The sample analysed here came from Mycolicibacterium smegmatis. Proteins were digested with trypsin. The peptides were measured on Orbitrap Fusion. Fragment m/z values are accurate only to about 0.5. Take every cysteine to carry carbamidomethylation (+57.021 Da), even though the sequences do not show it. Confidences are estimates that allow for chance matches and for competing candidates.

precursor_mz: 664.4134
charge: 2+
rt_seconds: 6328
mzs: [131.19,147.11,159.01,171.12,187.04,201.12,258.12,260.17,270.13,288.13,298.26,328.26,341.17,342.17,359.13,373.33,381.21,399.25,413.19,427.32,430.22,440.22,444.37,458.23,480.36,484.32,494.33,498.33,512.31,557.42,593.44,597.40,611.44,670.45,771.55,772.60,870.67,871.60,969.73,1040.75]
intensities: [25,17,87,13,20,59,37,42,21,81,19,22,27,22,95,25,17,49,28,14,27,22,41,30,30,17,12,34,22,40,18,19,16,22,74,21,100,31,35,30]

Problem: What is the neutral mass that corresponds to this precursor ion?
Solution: Computed: 1326.812 Da. Method: (m/z − 1.00728) × 2.

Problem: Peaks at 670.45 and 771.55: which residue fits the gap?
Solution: The two peaks differ by 101.10; this matches threonine (T), residue mass 101.05.

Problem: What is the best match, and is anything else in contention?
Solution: TGEAVVTILAILK
Probability correct: 99%
Not ruled out: none

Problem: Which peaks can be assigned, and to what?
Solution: a2 = 131.19, y1 = 147.11, b2 = 159.01, a3 or y2 = 260.17, b3-H2O = 270.13, b3 = 288.13, b4-H2O = 341.17, b4 = 359.13, y3 = 373.33, y4-NH3 = 427.32, a5 = 430.22, b5-H2O = 440.22, y4 = 444.37, b5 = 458.23, y5 = 557.42, y6 = 670.45, y7 = 771.55, y7 isotope = 772.60, y8 = 870.67, y8 isotope = 871.60, y9 = 969.73, y10 = 1040.75

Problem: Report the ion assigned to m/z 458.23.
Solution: mz=458.23; ion=b5; description=the first 5 residues (TGEAV), charge 1+

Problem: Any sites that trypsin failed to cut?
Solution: No missed cleavages.

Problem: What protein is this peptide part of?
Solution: Non-ribosomal peptide synthetase (mps1, Q3L892), residues 2016 to 2028; number of other genes with the same peptide: 1.

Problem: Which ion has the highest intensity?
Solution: Ion: y8. m/z: 870.67. Corresponds to the last 8 residues (VTILAILK), charge 1+.